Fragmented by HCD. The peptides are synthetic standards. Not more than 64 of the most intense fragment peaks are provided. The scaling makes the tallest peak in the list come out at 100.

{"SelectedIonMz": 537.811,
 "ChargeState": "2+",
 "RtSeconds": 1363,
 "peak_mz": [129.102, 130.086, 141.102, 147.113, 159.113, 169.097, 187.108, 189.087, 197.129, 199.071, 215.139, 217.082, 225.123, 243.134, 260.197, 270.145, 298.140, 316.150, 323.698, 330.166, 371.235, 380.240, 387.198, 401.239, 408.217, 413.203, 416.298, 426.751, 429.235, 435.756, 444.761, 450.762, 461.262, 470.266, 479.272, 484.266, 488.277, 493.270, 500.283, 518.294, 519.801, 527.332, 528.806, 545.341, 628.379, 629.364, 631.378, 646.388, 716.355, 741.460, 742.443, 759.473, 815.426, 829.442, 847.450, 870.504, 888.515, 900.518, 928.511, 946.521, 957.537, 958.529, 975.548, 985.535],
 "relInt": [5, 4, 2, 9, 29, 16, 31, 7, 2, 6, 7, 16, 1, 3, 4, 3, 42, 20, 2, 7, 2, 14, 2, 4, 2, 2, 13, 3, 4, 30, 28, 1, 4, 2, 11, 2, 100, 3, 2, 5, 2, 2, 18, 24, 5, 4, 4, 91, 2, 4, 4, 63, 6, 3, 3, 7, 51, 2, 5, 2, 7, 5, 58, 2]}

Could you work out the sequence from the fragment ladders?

The precursor is at m/z 537.811, its charge is 2+, and its neutral mass is 1073.607 Da.

y-ion ladder, read starting at the C-terminus, from H2O plus a proton (19.018):
y1 147.113: +128.095 = K
y2 260.197: +113.084 = L/I
y3 416.298: +156.101 = R
y4 545.341: +129.043 = E
y5 646.388: +101.047 = T
y6 759.473: +113.085 = L/I
y7 888.515: +129.042 = E
y8 975.548: +87.033 = S
Subtracting the last y ion from MH+: 99.07 = V

Reading from the N-terminal end, the b series starts at a proton (1.007):
b2 187.108: +186.101 = a gap that could be S + V
b3 316.150: +129.042 = E
b4 429.235: +113.085 = L/I
b ion 815.426: +386.191 = a gap (residues unknown)
b ion 928.511: +113.085 = L/I
MH+ minus water minus the last b ion: 128.09 = K

So the match is VSELTERLK, and its mass works out to 1073.608 Da. Caveat: nothing in these steps tells L from I.

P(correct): 0.99
Peak assignments: 129.10 y1-H2O, 130.09 y1-NH3, 147.11 y1, 159.11 a2, 169.10 b2-H2O, 187.11 b2, 189.09 internal-SE-CO, 197.13 internal-LT-H2O, 199.07 internal-SE-H2O, 215.14 internal-LT, 217.08 internal-SE, 225.12 internal-EL-H2O, 243.13 internal-EL, 260.20 y2, 298.14 b3-H2O, 316.15 b3, 323.70 y5(2+), 330.17 internal-SEL, 371.24 y6-H2O(2+), 380.24 y6(2+), 387.20 internal-TER, 401.24 a4, 408.22 b7(2+), 416.30 y3, 429.24 b4, 435.76 y7-H2O(2+), 444.76 y7(2+), 479.27 y8-H2O(2+), 488.28 y8(2+), 500.28 internal-LTER, 527.33 y4-H2O, 528.81 prec-H2O(2+), 545.34 y4, 628.38 y5-H2O, 629.36 y5-NH3, 646.39 y5, 741.46 y6-H2O, 742.44 y6-NH3, 759.47 y6, 815.43 b7, 870.50 y7-H2O, 888.52 y7, 900.52 a8, 928.51 b8, 957.54 y8-H2O, 958.53 y8-NH3, 975.55 y8